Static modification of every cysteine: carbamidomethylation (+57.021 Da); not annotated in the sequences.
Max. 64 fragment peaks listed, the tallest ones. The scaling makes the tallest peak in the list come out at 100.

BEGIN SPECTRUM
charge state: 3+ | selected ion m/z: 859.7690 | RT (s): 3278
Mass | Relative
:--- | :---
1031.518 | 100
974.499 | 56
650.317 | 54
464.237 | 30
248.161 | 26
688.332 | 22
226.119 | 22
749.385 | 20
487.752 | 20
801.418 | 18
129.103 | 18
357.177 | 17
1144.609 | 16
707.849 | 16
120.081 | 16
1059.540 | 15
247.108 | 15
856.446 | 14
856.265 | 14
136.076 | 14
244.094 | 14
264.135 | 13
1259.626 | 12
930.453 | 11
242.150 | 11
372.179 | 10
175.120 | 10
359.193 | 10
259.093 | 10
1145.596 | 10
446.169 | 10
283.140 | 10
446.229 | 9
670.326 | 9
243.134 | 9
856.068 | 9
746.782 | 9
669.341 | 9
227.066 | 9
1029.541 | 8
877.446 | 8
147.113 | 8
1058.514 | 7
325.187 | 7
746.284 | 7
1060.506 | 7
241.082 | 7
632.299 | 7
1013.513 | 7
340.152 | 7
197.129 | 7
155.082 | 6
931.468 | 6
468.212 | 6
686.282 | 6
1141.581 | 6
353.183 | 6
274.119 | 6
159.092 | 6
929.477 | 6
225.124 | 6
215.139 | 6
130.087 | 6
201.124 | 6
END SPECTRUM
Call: QYGDKIIEELQDLGPQVWSETK picked at isotope +1 0.90
Modifications: none; Monoisotopic mass: 2575.2806 Da; Source protein: Protein OS-9 (OS9, Q13438); Species: Homo sapiens; Residues the ladder does not order: Q1-I6, I7-Q11, S19-E20
Fragment annotation:
mz,ion
147.113,y1
248.161,y2
464.237,y4
650.317,y5
749.385,y6
877.446,y7
974.499,y8
487.752,y8++
1031.518,y9
1144.609,y10
1259.626,y11
353.183,b6++
129.103,y1-H2O
130.087,y1-NH3
359.193,y3-H2O
446.229,y4-H2O
1013.513,y9-H2O
274.119,b2-H2O
446.169,b4-H2O
688.332,b6-NH3
801.418,b7-NH3
929.477,b8-H2O
930.453,b8-NH3
1058.514,b9-H2O
707.849,b12-H2O++
264.135,a2
155.082,GP internal
215.139,IE-CO internal
225.124,IE-H2O internal
226.119,PQ internal
241.082,EE-H2O internal
242.150,LQ internal
243.134,IE internal
244.094,QD internal
259.093,EE internal
283.140,GPQ internal
325.187,PQV internal
357.177,LQD internal
372.179,IEE internal
136.076,immonium Y
159.092,immonium W

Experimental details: Biological source: Homo sapiens. The proteins underwent trypsin digestion. The fragments were produced by HCD.